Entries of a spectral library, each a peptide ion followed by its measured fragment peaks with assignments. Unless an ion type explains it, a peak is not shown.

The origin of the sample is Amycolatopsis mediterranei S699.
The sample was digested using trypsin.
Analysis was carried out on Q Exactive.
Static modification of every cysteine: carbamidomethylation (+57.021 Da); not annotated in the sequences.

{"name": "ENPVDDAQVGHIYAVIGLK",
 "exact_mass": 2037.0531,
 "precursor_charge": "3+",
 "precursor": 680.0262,
 "peakList": {"147.1125": [40, "y1+"], "216.0971": [14, "a2+"], "226.0819": [100, "b2-H2O+"], "227.0646": [15, "b2-NH3+"], "244.0922": [60, "b2+"], "260.1960": [14, "y2+"], "312.1548": [43, "int PVD"], "317.2167": [49, "y3+"], "323.1343": [27, "b3-H2O+"], "427.1821": [27, "int PVDD"], "430.1566": [26, "int DDAQ"], "430.3003": [32, "y4+"], "626.2764": [27, "int PVDDAQ"], "763.4719": [59, "y7+"], "799.9288": [62, "y15++"], "876.5486": [32, "y8+"], "897.9886": [15, "y17++"], "1070.6390": [55, "y10+"]}}
Chance of being right: 0.99